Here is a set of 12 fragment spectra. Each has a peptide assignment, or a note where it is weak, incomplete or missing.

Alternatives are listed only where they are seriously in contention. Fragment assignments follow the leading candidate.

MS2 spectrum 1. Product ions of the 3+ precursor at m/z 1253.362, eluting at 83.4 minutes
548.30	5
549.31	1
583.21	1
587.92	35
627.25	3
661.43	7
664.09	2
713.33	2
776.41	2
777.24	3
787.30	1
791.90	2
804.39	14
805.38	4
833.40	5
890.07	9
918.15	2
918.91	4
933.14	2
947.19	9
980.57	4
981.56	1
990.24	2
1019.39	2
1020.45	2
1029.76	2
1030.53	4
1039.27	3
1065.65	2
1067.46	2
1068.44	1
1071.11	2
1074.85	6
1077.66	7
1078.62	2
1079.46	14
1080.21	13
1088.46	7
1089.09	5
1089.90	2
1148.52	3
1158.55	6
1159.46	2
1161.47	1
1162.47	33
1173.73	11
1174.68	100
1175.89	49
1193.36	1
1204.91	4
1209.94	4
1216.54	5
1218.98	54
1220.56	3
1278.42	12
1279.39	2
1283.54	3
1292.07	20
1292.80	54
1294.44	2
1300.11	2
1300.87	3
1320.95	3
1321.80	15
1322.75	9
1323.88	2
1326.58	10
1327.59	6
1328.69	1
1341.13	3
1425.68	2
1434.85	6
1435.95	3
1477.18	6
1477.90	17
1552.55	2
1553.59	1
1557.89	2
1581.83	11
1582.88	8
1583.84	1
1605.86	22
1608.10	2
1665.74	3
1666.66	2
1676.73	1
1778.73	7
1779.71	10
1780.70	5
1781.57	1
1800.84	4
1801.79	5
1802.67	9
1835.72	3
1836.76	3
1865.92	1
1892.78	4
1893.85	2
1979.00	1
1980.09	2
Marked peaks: 548.30 y_2; 549.31 y_2 M+1; 587.92 y_5++; 661.43 y_6++; 804.39 b_4; 805.38 b_4 M+1; 833.40 b_12++; 890.07 b_13++; 947.19 b_15++; 980.57 y_3; 981.56 y_3 M+1; 1077.66 y_4; 1078.62 y_4 M+1; 1079.46 b_18-H2O++; 1088.46 b_18++; 1158.55 b_7; 1159.46 b_7 M+1; 1162.47 b_19++; 1174.68 y_5; 1218.98 b_20++; 1292.07 b_21++; 1321.80 y_6; 1322.75 y_6 M+1; 1326.58 b_9; 1327.59 b_9 M+1; 1434.85 y_7; 1435.95 y_7 M+1; 1477.18 y_22++; 1581.83 y_8; 1582.88 y_8 M+1; 1605.86 b_24++; 1665.74 b_12; 1666.66 b_12 M+1; 1778.73 b_13; 1779.71 b_13 M+1; 1835.72 b_14; 1836.76 b_14 M+1; 1892.78 b_15; 1893.85 b_15 M+1
Assignment: [+304.2071]-THTC[+57.0215]PPC[+57.0215]PAPELLGGPSVFLFPPK[+304.2071]PK[+304.2071] isolated at M+1
Probability correct: 99%
Calculated monoisotopic mass: 3756.0717 Da
Neutral mass: 3757.064 Da (M+1 peak)

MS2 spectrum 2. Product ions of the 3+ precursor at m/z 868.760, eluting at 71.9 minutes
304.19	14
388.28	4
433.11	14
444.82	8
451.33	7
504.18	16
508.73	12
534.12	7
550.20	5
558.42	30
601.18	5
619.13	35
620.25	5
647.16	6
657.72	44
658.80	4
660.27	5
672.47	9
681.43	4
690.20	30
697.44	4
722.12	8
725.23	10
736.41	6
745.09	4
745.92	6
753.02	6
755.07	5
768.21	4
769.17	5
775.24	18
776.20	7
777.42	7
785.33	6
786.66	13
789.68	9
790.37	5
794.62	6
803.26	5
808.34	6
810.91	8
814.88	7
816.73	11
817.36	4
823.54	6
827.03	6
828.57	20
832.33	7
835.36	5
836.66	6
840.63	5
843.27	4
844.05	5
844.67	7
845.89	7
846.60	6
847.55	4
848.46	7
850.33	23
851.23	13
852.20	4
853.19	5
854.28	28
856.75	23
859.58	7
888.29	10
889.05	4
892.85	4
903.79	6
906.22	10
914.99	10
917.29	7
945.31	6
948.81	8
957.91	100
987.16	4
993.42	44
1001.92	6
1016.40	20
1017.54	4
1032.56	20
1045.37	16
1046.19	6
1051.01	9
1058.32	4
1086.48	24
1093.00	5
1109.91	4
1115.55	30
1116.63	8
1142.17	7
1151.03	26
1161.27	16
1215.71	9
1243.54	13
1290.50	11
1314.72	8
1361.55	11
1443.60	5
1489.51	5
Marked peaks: 304.19 y_2; 433.11 y_3; 504.18 y_4; 508.73 b_6++; 534.12 b_2; 558.42 b_7++; 601.18 y_5-H2O; 619.13 y_5; 620.25 y_5 M+1; 647.16 b_3; 657.72 b_9++; 681.43 y_12++; 690.20 y_6; 775.24 b_4; 776.20 b_4 M+1; 785.33 y_7-H2O; 786.66 b_11++ or y_14-NH3++; 803.26 y_7; 888.29 b_5; 917.29 y_8; 957.91 b_14++; 993.42 b_15++; 1016.40 b_6; 1017.54 b_6 M+1; 1032.56 y_9; 1051.01 b_16++; 1086.48 b_17++; 1115.55 b_7; 1116.63 b_7 M+1; 1151.03 b_18++; 1161.27 y_10; 1215.71 b_19++; 1243.54 b_8; 1290.50 y_11; 1314.72 b_9; 1361.55 y_12; 1443.60 b_10; 1489.51 y_13
Assignment: [+304.2071]-NDLQLQVQAEQ[+0.9840]DNLADAEER
Probability correct: 95%
Calculated monoisotopic mass: 2603.2636 Da
Organism: Homo sapiens
Neutral mass: 2603.258 Da

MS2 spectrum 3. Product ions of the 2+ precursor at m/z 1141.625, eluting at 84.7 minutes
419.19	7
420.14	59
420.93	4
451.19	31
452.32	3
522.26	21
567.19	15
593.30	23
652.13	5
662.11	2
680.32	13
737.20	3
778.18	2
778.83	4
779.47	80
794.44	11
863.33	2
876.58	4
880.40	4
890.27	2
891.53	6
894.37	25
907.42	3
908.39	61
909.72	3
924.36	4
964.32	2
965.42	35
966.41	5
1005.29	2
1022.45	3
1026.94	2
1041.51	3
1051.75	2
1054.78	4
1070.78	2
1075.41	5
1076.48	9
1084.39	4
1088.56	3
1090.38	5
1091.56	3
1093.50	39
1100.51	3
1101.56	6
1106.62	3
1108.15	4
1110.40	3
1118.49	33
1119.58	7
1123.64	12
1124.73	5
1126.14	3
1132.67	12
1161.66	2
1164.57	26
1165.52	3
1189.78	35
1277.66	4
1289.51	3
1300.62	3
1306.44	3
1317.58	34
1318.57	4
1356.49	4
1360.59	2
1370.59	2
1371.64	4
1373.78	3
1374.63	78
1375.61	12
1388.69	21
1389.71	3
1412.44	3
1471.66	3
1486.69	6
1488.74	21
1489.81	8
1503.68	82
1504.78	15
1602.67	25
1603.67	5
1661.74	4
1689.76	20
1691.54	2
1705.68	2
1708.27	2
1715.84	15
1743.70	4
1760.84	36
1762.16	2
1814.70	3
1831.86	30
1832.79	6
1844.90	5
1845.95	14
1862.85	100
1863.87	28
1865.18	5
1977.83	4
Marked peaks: 420.14 b_1; 451.19 y_1; 452.32 y_1 M+1; 522.26 y_2; 567.19 b_2; 593.30 y_3; 680.32 b_3; 779.47 y_4; 794.44 b_4; 880.40 a_5; 894.37 y_5; 908.39 b_5; 965.42 y_6; 966.41 y_6 M+1; 1075.41 y_7-H2O; 1076.48 y_7-NH3; 1093.50 y_7; 1100.51 b_7-H2O; 1101.56 b_7-NH3; 1118.49 b_7; 1119.58 b_7 M+1; 1132.67 precursor-H2O++; 1164.57 y_8; 1165.52 y_8 M+1; 1277.66 y_9; 1300.62 b_9-NH3; 1317.58 b_9; 1318.57 b_9 M+1; 1370.59 b_10-H2O; 1371.64 b_10-NH3; 1374.63 y_10; 1375.61 y_10 M+1; 1388.69 b_10; 1389.71 b_10 M+1; 1471.66 y_11-NH3; 1486.69 b_11-NH3; 1488.74 y_11; 1489.81 y_11 M+1; 1503.68 b_11; 1504.78 b_11 M+1; 1602.67 y_12; 1603.67 y_12 M+1; 1661.74 a_12; 1689.76 b_12; 1715.84 y_13; 1743.70 b_13-NH3; 1760.84 b_13; 1831.86 b_14; 1832.79 b_14 M+1; 1844.90 y_14-H2O; 1845.95 y_14-NH3; 1862.85 y_14; 1863.87 y_14 M+1
Assignment: [+304.2071]-N[+0.9840]FINNPLAQADWAAK[+304.2071]
Probability correct: 90%
Calculated monoisotopic mass: 2281.2352 Da
Organism: Homo sapiens
Neutral mass: 2281.235 Da

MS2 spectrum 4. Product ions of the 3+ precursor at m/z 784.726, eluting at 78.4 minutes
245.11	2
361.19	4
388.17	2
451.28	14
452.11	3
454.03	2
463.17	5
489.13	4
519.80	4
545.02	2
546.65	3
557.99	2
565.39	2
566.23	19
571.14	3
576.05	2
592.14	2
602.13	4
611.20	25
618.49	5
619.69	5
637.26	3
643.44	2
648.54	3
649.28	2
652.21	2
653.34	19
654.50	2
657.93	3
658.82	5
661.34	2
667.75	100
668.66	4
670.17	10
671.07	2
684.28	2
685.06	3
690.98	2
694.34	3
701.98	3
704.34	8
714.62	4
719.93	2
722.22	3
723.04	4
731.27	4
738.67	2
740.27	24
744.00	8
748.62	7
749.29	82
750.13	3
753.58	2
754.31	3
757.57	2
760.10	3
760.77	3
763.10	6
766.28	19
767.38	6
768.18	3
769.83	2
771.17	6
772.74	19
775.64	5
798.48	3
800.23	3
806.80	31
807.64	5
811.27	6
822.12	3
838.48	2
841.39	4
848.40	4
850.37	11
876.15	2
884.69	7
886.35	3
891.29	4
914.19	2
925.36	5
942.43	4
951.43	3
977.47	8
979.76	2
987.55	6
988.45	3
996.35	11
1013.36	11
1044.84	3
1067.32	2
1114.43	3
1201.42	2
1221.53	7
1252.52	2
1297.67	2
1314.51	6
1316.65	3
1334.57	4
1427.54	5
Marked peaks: 451.28 y_1; 452.11 y_1 M+1; 566.23 y_2; 571.14 b_5; 611.20 y_9-NH3++ or y_9-H2O++; 653.34 y_3; 654.50 y_3 M+1; 670.17 y_10++; 719.93 y_11++; 740.27 y_4; 800.23 b_7; 806.80 b_15++; 850.37 b_16++; 914.19 b_8; 925.36 y_6; 996.35 y_16++ or b_9-NH3; 1013.36 b_9; 1114.43 b_10; 1201.42 b_11; 1314.51 b_12; 1427.54 b_13
Assignment: NMDPLNDNVTSLLNASSDK[+304.2071]
Probability correct: 99%
Calculated monoisotopic mass: 2351.1599 Da
Organism: Homo sapiens
Neutral mass: 2351.156 Da

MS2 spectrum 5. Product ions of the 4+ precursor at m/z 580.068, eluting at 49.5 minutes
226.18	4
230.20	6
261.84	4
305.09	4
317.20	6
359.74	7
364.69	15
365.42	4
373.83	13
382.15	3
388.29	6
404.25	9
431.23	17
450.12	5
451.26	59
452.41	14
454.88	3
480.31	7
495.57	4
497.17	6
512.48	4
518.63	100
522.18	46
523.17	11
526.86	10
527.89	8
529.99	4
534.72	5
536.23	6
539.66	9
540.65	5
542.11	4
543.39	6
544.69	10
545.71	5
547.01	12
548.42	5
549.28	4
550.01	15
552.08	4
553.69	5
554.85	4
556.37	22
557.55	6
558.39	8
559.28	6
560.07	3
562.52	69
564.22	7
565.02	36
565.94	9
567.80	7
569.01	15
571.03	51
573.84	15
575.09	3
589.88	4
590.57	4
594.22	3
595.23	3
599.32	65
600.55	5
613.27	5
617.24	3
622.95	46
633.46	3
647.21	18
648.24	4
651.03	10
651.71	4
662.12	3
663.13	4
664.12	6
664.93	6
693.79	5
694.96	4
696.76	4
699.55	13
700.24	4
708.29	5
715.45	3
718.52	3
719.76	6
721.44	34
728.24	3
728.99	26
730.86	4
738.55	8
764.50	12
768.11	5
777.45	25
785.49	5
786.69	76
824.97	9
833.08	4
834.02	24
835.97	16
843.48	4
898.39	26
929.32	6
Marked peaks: 373.83 b_4++; 431.23 b_5++; 451.26 y_1; 452.41 y_1 M+1; 518.63 b_10+++; 522.18 y_2; 523.17 y_2 M+1; 556.37 b_11+++; 622.95 b_13+++; 647.21 b_3; 648.24 b_3 M+1; 651.03 y_3; 728.99 y_9++; 764.50 y_4; 777.45 b_10++ or y_10-H2O++; 786.69 y_10++; 824.97 b_11-H2O++; 834.02 b_11++; 835.97 y_11++; 898.39 b_12++
Assignment: VDK[+304.2071]VDEERYDIEAK[+304.2071]
Probability correct: 99%
Calculated monoisotopic mass: 2316.2458 Da
Organism: Homo sapiens
Neutral mass: 2316.243 Da

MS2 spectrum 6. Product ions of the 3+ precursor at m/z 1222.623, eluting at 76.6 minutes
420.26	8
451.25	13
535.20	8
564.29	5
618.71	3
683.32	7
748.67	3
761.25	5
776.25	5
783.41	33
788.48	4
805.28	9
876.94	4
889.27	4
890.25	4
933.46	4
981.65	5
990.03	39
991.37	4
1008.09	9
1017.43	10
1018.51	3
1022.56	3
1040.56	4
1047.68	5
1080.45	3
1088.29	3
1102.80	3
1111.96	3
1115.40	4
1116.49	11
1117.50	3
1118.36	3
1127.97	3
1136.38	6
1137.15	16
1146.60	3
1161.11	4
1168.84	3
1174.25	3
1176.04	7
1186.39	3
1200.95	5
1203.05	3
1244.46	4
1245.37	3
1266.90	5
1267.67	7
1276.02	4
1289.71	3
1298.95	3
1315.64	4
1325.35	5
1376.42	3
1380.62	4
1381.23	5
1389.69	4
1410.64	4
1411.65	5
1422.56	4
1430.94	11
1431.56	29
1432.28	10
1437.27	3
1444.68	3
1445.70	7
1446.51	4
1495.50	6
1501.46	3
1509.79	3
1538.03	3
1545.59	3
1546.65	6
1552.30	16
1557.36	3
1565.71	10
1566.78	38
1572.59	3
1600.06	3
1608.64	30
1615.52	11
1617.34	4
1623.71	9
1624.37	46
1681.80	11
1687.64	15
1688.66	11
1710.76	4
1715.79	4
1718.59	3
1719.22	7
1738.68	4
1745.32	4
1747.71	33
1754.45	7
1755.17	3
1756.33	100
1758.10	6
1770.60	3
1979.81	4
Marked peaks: 420.26 b_1; 451.25 y_1; 535.20 b_2; 564.29 y_2; 618.71 y_7++; 683.32 y_8++; 776.25 b_4; 783.41 y_10++; 805.28 y_4; 990.03 y_14++; 1017.43 b_6; 1018.51 b_6 M+1; 1080.45 y_6; 1116.49 b_7; 1117.50 b_7 M+1; 1176.04 y_17++; 1315.64 b_9; 1431.56 b_22++; 1444.68 b_10; 1445.70 y_22++; 1509.79 y_23++; 1565.71 y_10; 1566.78 y_24++; 1608.64 b_25++; 1623.71 y_25++; 1687.64 b_12; 1688.66 b_12 M+1
Assignment: [+304.2071]-N[+0.9840]DLQLQVQAEQDNLADAEERC[+57.0215]DQLIK[+304.2071]
Probability correct: 99%
Calculated monoisotopic mass: 3664.8500 Da
Organism: Homo sapiens
Neutral mass: 3664.847 Da

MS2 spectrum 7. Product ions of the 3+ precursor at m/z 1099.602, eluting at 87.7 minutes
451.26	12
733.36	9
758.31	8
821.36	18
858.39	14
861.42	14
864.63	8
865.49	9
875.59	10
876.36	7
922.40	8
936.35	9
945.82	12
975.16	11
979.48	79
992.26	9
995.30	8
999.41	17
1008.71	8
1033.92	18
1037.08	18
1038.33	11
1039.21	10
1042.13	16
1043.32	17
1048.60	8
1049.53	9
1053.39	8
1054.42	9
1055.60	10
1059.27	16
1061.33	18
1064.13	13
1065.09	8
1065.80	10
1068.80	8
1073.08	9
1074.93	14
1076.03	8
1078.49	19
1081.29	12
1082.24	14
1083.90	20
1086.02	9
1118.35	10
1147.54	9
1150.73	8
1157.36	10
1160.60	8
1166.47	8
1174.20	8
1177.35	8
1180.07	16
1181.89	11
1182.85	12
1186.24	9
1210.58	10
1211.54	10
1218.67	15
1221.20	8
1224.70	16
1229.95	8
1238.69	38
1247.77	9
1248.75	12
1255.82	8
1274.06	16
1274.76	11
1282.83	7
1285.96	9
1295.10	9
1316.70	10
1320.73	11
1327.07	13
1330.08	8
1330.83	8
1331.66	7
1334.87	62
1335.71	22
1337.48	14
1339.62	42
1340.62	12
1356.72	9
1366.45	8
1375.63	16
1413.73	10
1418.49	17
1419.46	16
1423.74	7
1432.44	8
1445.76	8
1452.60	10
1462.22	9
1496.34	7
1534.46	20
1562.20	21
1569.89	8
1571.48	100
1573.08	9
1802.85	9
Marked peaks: 451.26 y_1; 733.36 b_3; 821.36 y_4; 858.39 y_9++; 861.42 b_4; 936.35 y_5; 979.48 y_11++; 1037.08 y_12++; 1218.67 y_15++; 1224.70 b_7; 1238.69 b_15++; 1282.83 y_16++; 1295.10 b_16++; 1339.62 b_8; 1340.62 b_8 M+1; 1375.63 y_17++; 1432.44 y_18++; 1452.60 b_9
Assignment: [+304.2071]-ELWQSIYN[+0.9840]LEAEK[+304.2071]FDLQEK[+304.2071]
Probability correct: 99%
Calculated monoisotopic mass: 3295.7798 Da
Organism: Homo sapiens
Neutral mass: 3295.784 Da

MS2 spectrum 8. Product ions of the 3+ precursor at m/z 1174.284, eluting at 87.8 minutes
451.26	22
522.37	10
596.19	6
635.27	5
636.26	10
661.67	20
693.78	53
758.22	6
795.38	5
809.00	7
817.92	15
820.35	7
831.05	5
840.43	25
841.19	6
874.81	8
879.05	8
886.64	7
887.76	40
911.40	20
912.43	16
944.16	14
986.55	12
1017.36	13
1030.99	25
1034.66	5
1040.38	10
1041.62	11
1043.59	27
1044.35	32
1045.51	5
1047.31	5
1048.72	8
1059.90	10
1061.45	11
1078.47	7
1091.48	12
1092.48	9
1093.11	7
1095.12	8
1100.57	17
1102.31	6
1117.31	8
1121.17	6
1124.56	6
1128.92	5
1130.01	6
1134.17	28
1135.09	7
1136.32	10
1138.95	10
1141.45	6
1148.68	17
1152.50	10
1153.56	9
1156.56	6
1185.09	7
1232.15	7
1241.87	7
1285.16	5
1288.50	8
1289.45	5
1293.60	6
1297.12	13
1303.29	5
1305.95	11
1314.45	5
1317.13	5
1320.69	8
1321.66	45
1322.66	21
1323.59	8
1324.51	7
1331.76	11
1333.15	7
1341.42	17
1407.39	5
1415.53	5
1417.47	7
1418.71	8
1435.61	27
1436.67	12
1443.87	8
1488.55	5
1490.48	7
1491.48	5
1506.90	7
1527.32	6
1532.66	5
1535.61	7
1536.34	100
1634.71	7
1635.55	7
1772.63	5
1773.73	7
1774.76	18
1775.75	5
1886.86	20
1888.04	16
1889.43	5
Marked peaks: 451.26 y_1; 522.37 y_2; 635.27 b_3; 636.26 y_3; 817.92 y_13++; 840.43 y_5; 874.81 y_14++; 887.76 b_13++; 911.40 y_6; 944.16 b_14++; 1017.36 b_6; 1040.38 y_7; 1043.59 b_16++ or y_17-H2O++; 1091.48 b_17-H2O++; 1100.57 b_17++; 1153.56 y_8; 1232.15 b_20-H2O++; 1288.50 b_9; 1289.45 b_9 M+1; 1297.12 b_21-NH3++ or b_21-H2O++; 1305.95 b_21++; 1321.66 y_10; 1322.66 y_10 M+1; 1341.42 b_22++; 1418.71 y_11-NH3; 1435.61 y_11; 1436.67 y_11 M+1; 1443.87 y_24++; 1532.66 b_11; 1535.61 b_26++; 1634.71 y_13; 1635.55 y_13 M+1; 1773.73 b_13; 1886.86 b_14; 1888.04 b_14 M+1
Assignment: [+304.2071]-DQSPGK[+100.0160]GTLEDQIIQANPALEAFGNAK[+304.2071]
Probability correct: 85%
Alternative assignments: anything else (confidence 15%)
Calculated monoisotopic mass: 3519.8342 Da
Organism: Homo sapiens
Neutral mass: 3519.830 Da

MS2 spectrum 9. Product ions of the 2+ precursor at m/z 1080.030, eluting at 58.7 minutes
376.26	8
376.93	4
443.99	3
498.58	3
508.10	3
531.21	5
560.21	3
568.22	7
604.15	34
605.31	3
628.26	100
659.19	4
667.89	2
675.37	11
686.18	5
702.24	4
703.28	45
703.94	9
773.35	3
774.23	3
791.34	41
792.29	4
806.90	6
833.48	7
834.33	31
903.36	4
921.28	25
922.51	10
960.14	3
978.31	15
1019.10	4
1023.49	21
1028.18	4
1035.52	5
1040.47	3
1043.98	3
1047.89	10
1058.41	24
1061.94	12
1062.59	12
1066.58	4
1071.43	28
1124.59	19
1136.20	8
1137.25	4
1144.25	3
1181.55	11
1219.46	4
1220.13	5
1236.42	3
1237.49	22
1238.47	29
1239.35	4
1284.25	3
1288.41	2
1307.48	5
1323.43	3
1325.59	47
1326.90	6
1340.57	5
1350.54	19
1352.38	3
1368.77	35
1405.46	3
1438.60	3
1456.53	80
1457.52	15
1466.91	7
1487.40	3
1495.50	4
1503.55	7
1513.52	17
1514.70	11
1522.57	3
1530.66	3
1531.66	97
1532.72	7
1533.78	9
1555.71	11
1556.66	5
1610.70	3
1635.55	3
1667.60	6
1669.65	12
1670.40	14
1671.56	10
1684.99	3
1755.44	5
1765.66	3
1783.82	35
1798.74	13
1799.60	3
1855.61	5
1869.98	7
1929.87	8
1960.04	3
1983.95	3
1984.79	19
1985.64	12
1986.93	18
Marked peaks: 376.26 b_1; 531.21 y_5; 604.15 b_3; 605.31 b_3 M+1; 628.26 y_6; 675.37 a_4; 686.18 b_4-NH3; 703.28 b_4; 773.35 y_7-H2O; 774.23 y_7-NH3; 791.34 y_7; 792.29 y_7 M+1; 834.33 b_5; 903.36 b_6-H2O; 921.28 b_6; 978.31 b_7; 1023.49 y_9; 1035.52 b_8; 1124.59 y_10; 1181.55 y_11; 1219.46 b_10-H2O; 1237.49 b_10; 1238.47 y_12; 1239.35 y_12 M+1; 1307.48 y_13-H2O; 1325.59 y_13; 1340.57 a_11; 1350.54 b_11-H2O; 1438.60 y_14-H2O; 1456.53 y_14; 1457.52 y_14 M+1; 1513.52 b_12-H2O; 1514.70 b_12-H2O M+1; 1531.66 b_12; 1532.72 b_12 M+1; 1555.71 y_15; 1556.66 y_15 M+1; 1610.70 b_13-H2O; 1667.60 b_14-H2O; 1669.65 y_16; 1765.66 y_17-H2O; 1783.82 y_17; 1798.74 b_15; 1799.60 b_15 M+1; 1984.79 b_17; 1985.64 b_17 M+1
Assignment: [+304.2071]-ANNVMSGGTTMYPGIADR
Probability correct: 99%
Calculated monoisotopic mass: 2158.0472 Da
Organism: Homo sapiens
Neutral mass: 2158.045 Da

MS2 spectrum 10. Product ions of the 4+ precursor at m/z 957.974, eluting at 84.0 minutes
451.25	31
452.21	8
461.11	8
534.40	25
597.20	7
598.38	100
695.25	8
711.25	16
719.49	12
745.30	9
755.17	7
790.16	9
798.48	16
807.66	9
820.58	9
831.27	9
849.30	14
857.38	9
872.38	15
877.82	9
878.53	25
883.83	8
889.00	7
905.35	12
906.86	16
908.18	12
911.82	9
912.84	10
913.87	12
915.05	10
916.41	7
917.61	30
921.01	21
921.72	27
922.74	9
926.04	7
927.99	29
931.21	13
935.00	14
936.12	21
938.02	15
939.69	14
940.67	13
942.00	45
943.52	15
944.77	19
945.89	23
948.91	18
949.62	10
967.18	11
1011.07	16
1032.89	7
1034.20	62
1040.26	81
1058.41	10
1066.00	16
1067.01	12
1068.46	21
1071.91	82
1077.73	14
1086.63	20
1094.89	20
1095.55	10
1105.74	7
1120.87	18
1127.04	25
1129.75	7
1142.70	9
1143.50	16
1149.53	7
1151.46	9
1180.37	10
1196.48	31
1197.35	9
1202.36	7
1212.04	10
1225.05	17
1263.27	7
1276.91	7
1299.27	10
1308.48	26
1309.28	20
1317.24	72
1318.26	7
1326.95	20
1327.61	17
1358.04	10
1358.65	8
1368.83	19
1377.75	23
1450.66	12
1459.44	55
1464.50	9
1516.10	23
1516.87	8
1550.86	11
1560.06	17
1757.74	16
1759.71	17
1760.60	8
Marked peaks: 451.25 y_1; 452.21 y_1 M+1; 598.38 y_2; 711.25 y_3; 798.48 y_4; 878.53 y_21+++; 1058.41 b_16++ or y_6-NH3; 1068.46 b_6; 1094.89 y_17++; 1143.50 b_18++; 1151.46 y_18++; 1196.48 b_7; 1197.35 b_7 M+1; 1212.04 b_19++; 1225.05 y_19++; 1276.91 b_20++; 1317.24 y_21++; 1326.95 b_21++; 1368.83 b_22-H2O++; 1377.75 b_22++; 1459.44 b_23++; 1516.10 b_24++; 1550.86 b_25-H2O++; 1560.06 b_25++
Assignment: [+304.2071]-C[+57.0215]P[+15.9949]ETLFQPSFIGMESAGIHETTYNSIM[+15.9949]K[+304.2071]
Probability correct: 70%
Alternative assignments: anything else (confidence 30%)
Neutral mass: 3827.867 Da

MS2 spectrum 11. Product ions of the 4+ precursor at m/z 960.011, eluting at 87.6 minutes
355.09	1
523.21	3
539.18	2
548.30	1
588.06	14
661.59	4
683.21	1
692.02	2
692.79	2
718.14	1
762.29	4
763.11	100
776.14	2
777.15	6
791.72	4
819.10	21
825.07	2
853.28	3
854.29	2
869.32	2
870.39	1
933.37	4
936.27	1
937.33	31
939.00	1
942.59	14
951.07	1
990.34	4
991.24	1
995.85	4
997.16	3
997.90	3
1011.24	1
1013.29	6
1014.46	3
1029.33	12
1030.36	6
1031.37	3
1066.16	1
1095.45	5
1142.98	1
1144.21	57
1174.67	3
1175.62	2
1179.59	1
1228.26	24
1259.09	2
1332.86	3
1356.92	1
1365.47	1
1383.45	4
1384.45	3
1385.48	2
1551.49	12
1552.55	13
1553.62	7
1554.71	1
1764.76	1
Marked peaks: 539.18 y_4++; 588.06 y_5++; 661.59 y_6++; 763.11 y_16+++; 791.72 y_8++; 819.10 y_18+++; 853.28 b_4; 942.59 y_21+++; 997.16 y_13++; 1013.29 b_5; 1014.46 b_5 M+1; 1095.45 y_15++; 1174.67 y_5; 1175.62 y_5 M+1; 1383.45 b_8; 1384.45 b_8 M+1; 1551.49 b_10; 1552.55 b_10 M+1
Assignment: [+304.2071]-C[+57.0215]C[+57.0215]VEC[+57.0215]PP[+15.9949]C[+57.0215]PAPPVAGPSVFLFPPK[+304.2071]PK[+304.2071]
Probability correct: 35%
Alternative assignments: [+304.2071]-C[+57.0215]C[+57.0215]VEC[+57.0215]P[+15.9949]PC[+57.0215]PAPPVAGPSVFLFPPK[+304.2071]PK[+304.2071] (confidence 35%); anything else (confidence 30%)
Neutral mass: 3836.015 Da

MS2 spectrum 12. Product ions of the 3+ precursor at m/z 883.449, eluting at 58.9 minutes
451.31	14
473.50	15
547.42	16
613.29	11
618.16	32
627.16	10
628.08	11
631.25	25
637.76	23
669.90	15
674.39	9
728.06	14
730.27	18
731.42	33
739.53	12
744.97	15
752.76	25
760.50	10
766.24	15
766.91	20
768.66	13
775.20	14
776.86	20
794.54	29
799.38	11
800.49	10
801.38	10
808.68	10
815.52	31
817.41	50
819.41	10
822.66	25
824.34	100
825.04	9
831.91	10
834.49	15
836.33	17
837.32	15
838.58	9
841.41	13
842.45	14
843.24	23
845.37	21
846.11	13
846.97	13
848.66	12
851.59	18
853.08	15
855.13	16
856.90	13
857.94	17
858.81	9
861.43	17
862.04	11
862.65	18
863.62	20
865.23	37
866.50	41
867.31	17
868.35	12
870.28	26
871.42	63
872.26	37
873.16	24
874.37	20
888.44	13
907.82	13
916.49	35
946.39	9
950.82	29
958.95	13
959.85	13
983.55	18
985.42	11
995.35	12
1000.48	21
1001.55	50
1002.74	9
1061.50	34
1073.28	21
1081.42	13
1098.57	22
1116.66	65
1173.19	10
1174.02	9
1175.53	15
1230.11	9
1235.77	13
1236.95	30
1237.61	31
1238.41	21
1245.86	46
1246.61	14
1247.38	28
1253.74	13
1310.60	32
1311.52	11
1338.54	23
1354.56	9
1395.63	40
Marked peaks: -
Assignment: no reliable match
Neutral mass: 2647.325 Da

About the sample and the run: Species sampled: Homo sapiens. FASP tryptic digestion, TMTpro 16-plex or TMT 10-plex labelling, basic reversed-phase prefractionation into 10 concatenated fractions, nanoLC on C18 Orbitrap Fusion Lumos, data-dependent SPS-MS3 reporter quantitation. enzyme=trypsin. MS2 spectra: CID, acquired on Orbitrap Fusion Lumos. Low-resolution MS/MS; allow 0.5 m/z on fragment masses.